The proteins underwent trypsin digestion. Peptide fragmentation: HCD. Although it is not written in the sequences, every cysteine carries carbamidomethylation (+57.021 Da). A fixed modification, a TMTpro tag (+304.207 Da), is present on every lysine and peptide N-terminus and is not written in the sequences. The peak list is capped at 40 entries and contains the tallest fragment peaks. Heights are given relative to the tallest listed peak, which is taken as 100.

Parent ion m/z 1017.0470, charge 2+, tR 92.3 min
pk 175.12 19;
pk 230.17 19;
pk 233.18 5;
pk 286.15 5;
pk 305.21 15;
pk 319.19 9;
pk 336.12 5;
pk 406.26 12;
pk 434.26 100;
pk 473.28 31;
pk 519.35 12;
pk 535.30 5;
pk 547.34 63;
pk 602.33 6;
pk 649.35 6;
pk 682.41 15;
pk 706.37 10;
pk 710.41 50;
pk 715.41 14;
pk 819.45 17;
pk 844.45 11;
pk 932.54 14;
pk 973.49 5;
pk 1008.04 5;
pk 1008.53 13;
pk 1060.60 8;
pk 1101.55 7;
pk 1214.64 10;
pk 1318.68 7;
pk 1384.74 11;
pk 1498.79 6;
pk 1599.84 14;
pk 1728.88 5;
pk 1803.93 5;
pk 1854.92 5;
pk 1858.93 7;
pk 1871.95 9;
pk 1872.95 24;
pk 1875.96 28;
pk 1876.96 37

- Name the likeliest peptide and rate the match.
  ETNGLLQEELEGLQR
Confidence in the match: high, 99%

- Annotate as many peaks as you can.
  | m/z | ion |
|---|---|
| 175.12 | y1 |
| 286.15 | y2-NH3 |
| 305.21 | whole tag |
| 406.26 | a1 |
| 434.26 | b1 |
| 473.28 | y4 |
| 535.30 | b2 |
| 602.33 | y5 |
| 649.35 | b3 |
| 706.37 | b4 |
| 715.41 | y6 |
| 819.45 | b5 |
| 844.45 | y7 |
| 932.54 | b6 |
| 973.49 | y8 |
| 1008.04 | precursor-H2O^2 |
| 1008.53 | precursor-NH3^2 |
| 1060.60 | b7 |
| 1101.55 | y9 |
| 1214.64 | y10 |
| 1318.68 | b9 |
| 1384.74 | y12 |
| 1498.79 | y13 |
| 1599.84 | y14 |